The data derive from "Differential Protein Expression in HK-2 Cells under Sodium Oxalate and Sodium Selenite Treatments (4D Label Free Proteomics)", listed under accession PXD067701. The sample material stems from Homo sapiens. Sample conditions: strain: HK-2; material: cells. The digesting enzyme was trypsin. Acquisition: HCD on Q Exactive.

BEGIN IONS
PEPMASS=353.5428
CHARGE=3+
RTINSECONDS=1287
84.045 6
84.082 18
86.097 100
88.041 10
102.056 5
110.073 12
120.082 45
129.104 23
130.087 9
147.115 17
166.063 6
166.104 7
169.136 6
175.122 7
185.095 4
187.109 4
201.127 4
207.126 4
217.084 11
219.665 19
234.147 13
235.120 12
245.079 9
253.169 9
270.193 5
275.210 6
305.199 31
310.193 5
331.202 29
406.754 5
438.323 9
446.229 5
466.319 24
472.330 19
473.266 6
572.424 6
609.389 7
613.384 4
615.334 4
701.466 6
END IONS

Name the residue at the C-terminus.
K, that is, lysine.

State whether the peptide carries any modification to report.
None to report.

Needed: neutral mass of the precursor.
Multiplying (m/z − 1.00728) by 3 gives a neutral mass of 1057.607 Da.

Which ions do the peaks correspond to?
147.115 (y(1) +K), 234.147 (y(2) +S), 331.202 (y(3) +P), 166.104 (y(3)^2+), 446.229 (y(4) +D), 473.266 (y(8)^2+), 270.193 (b(2) +IR), 466.319 (b(4) +PV), 613.384 (b(5) +F), 129.104 (y(1)-H2O), 130.087 (y(1)-NH3), 253.169 (b(2)-NH3), 175.122 (b(3)-H2O^2+), 438.323 (a(4)), 185.095 (int(PS)), 84.082 (Imm-K-NH3), 86.097 (Imm-L/I), 88.041 (Imm-D), 120.082 (Imm-F)

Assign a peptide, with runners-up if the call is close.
{"IRPVFDPSK": "99%"}

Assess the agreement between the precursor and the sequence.
Compared with the calculated m/z (353.5380), the error amounts to +13.7 ppm.

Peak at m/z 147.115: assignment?
The peak at m/z 147.115 is y(1): the last residue (K), charge 1+.

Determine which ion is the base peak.
The annotation at m/z 86.097 is Imm-L/I, which stands for the immonium ion of leucine or isoleucine.

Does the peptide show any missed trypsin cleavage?
Zero missed sites.